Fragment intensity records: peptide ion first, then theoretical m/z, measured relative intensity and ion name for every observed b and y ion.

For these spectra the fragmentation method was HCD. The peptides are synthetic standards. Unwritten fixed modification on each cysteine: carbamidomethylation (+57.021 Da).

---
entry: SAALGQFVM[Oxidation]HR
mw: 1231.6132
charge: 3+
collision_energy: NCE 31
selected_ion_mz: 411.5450
productMz: [159.076, 175.119, 230.114, 279.644, 312.178, 343.198, 353.179, 417.208, 445.719, 459.213, 502.261, 537.779, 558.282, 705.350, 833.409, 890.430, 1003.514]
ab: [999, 290, 270, 30, 280, 40, 220, 40, 390, 360, 140, 40, 450, 649, 70, 380, 20]
annotation: ["b2", "y1", "b3", "y4 2+", "y2", "b4", "y5 2+", "y6 2+", "y7 2+", "y3", "y8 2+", "y9 2+", "y4", "y5", "y6", "y7", "y8"]

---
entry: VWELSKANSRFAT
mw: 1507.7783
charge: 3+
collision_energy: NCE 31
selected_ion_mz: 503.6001
productMz: [120.066, 286.155, 415.198, 447.743, 491.259, 494.272, 508.264, 547.801, 581.304, 612.323, 695.347, 705.362, 766.384, 894.479, 981.511, 1094.595]
ab: [100, 240, 30, 100, 250, 40, 10, 310, 70, 999, 140, 539, 290, 70, 120, 40]
annotation: ["y1", "b2", "b3", "y8 2+", "y9 2+", "y4", "b9 2+", "y10 2+", "y5", "y11 2+", "y6", "y12 2+", "y7", "y8", "y9", "y10"]

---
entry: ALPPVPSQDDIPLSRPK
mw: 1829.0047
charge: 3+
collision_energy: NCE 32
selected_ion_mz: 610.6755
productMz: [185.128, 244.166, 349.221, 400.267, 405.763, 487.299, 600.383, 676.862, 697.436, 726.396, 774.923, 810.520, 823.449, 925.547, 1040.573, 1352.717]
ab: [80, 20, 819, 10, 50, 180, 170, 220, 999, 20, 60, 50, 340, 20, 10, 50]
annotation: ["b2", "y2", "y6 2+", "y3", "y7 2+", "y4", "y5", "y12 2+", "y6", "y13 2+", "y14 2+", "y7", "y15 2+", "y8", "y9", "y12"]

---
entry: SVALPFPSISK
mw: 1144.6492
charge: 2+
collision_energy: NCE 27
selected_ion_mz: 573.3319
productMz: [187.108, 234.145, 258.145, 371.229, 388.221, 444.763, 531.314, 678.382, 775.435, 888.519, 959.556]
ab: [260, 10, 759, 90, 170, 40, 200, 40, 999, 80, 230]
annotation: ["b2", "y2", "b3", "b4", "y7 2+", "y8 2+", "y5", "y6", "y7", "y8", "y9"]

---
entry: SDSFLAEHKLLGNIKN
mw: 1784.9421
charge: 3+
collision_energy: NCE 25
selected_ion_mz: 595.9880
productMz: [133.061, 203.066, 261.156, 290.098, 437.167, 450.287, 518.817, 545.304, 550.251, 564.788, 583.338, 618.857, 621.330, 658.388, 675.399, 706.862, 748.933, 763.404, 771.472, 792.449, 827.452, 849.962]
ab: [360, 519, 120, 200, 80, 40, 120, 200, 80, 120, 120, 599, 120, 160, 639, 40, 360, 160, 80, 999, 320, 120]
annotation: ["y1", "b2", "y2", "b3", "b4", "y8 2+", "y9 2+", "y5", "b5", "b10 2+", "y10 2+", "y11 2+", "b11 2+", "y6", "y12 2+", "b13 2+", "y13 2+", "b14 2+", "y7", "y14 2+", "b15 2+", "y15 2+"]

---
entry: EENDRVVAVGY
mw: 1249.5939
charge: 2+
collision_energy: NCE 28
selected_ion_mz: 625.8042
productMz: [182.081, 239.103, 259.092, 338.171, 372.170, 409.208, 421.704, 457.222, 506.757, 535.267, 644.263, 743.332, 842.400, 913.437, 992.516, 1012.506, 1069.527]
ab: [649, 999, 30, 200, 30, 90, 110, 280, 30, 30, 30, 100, 360, 999, 120, 929, 350]
annotation: ["y1", "y2", "b2", "y3", "b6 2+", "y4", "b7 2+", "b8 2+", "b9 2+", "b10 2+", "b5", "b6", "b7", "b8", "y9", "b9", "b10"]

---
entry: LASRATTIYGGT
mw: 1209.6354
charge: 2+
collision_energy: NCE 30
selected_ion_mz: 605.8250
productMz: [120.066, 177.087, 185.128, 234.108, 351.201, 397.172, 407.743, 428.262, 489.274, 499.299, 510.256, 517.785, 600.346, 701.394, 712.351, 814.478, 977.541, 1026.521, 1034.563, 1091.584, 1097.559]
ab: [212, 202, 40, 40, 10, 242, 30, 30, 20, 30, 20, 20, 71, 282, 10, 999, 686, 61, 343, 111, 20]
annotation: ["y1", "y2", "b2", "y3", "b7 2+", "y4", "b8 2+", "b4", "b9 2+", "b5", "y5", "b10 2+", "b6", "b7", "y7", "b8", "b9", "y10", "b10", "b11", "y11"]

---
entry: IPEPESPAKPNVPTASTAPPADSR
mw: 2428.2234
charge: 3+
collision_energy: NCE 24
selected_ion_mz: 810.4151
productMz: [211.144, 262.151, 321.664, 340.187, 585.791, 630.335, 642.321, 653.314, 713.358, 740.873, 764.904, 808.420, 814.405, 821.404, 858.944, 888.966, 894.462, 901.437, 932.482, 949.499, 972.474, 1045.529, 1046.552, 1084.547, 1110.051, 1170.575, 1259.663]
ab: [111, 389, 166, 333, 389, 333, 999, 111, 222, 111, 166, 55, 111, 55, 55, 111, 222, 166, 55, 55, 55, 389, 222, 111, 111, 333, 111]
annotation: ["b2", "y2", "y6 2+", "b3", "y12 2+", "b12 2+", "y6", "b6", "y7", "y15 2+", "b15 2+", "b16 2+", "y8", "b8", "b17 2+", "y18 2+", "b18 2+", "y9", "y19 2+", "b9", "y10", "y21 2+", "b10", "b22 2+", "y22 2+", "y12", "b12"]

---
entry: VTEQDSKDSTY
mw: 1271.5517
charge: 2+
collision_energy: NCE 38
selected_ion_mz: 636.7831
productMz: [182.081, 201.123, 283.129, 613.283, 700.315, 815.342, 943.400, 1072.443]
ab: [999, 649, 280, 280, 490, 490, 230, 210]
annotation: ["y1", "b2", "y2", "y5", "y6", "y7", "y8", "y9"]

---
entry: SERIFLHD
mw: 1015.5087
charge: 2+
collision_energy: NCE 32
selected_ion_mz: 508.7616
productMz: [217.082, 271.104, 373.183, 384.188, 400.724, 442.243, 486.267, 531.256, 633.336, 644.340, 746.420, 800.441]
ab: [20, 440, 50, 50, 30, 180, 40, 30, 250, 30, 999, 10]
annotation: ["b2", "y2", "b3", "y3", "y6 2+", "b7 2+", "b4", "y4", "b5", "y5", "b6", "y6"]

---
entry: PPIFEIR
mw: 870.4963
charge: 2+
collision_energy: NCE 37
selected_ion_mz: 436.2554
productMz: [175.119, 195.113, 288.203, 308.197, 339.203, 387.729, 417.246, 455.265, 564.314, 584.308, 677.398, 774.451]
ab: [320, 40, 719, 30, 10, 80, 100, 30, 999, 30, 589, 899]
annotation: ["y1", "b2", "y2", "b3", "y5 2+", "y6 2+", "y3", "b4", "y4", "b5", "y5", "y6"]